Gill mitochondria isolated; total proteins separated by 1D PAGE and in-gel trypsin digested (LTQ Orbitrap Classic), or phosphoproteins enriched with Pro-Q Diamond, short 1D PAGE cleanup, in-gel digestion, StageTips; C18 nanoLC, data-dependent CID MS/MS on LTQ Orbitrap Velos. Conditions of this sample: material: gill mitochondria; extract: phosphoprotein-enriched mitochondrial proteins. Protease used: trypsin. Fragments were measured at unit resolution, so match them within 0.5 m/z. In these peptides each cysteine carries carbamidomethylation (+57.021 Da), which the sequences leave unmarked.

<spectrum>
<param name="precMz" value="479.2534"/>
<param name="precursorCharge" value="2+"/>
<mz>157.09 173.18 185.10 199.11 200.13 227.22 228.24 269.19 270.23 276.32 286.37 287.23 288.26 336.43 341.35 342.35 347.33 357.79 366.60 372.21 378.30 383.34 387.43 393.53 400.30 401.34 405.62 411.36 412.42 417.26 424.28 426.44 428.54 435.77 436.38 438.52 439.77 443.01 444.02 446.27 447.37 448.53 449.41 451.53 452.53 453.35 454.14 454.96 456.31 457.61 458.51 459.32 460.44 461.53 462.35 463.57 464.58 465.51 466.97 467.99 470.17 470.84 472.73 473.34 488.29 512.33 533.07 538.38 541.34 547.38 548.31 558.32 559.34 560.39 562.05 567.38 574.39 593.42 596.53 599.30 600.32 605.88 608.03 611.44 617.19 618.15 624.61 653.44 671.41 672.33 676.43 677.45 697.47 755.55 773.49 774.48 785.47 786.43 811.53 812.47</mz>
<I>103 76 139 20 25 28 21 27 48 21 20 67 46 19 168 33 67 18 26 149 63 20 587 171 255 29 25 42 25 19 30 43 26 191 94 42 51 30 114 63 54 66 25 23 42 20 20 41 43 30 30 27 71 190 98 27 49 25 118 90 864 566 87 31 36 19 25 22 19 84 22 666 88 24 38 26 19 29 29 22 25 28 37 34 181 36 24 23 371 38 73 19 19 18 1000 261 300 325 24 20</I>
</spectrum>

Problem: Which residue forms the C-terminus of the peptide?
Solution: The residue is lysine (K).

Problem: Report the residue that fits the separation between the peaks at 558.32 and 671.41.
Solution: The distance between the peaks is 113.09, which fits the residue mass of leucine or isoleucine (L/I), 113.08.

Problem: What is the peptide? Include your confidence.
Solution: ATNLPNAEK
ID confidence: 99%

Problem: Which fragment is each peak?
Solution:
470.17 prec-H2O^2+
558.32 y(5)
671.41 y(6)
785.47 y(7)
400.30 b(4)
393.53 y(7)^2+
444.02 y(8)^2+
559.34 y(5) isotope
173.18 b(2)
287.23 b(3)
347.33 y(3)
270.23 b(3)-NH3
672.33 y(6) isotope
611.44 b(6)
401.34 b(4) isotope
593.42 b(6)-H2O
269.19 b(3)-H2O
811.53 b(8)
653.44 y(6)-H2O

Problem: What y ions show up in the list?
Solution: y3, y5, y6, y7 and y8.

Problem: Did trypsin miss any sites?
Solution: No missed cleavages.

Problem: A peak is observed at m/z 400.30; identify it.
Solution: m/z 400.30: b(4), the first 4 residues (ATNL), charge 1+.

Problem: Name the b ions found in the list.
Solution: b2, b3, b4, b6 and b8.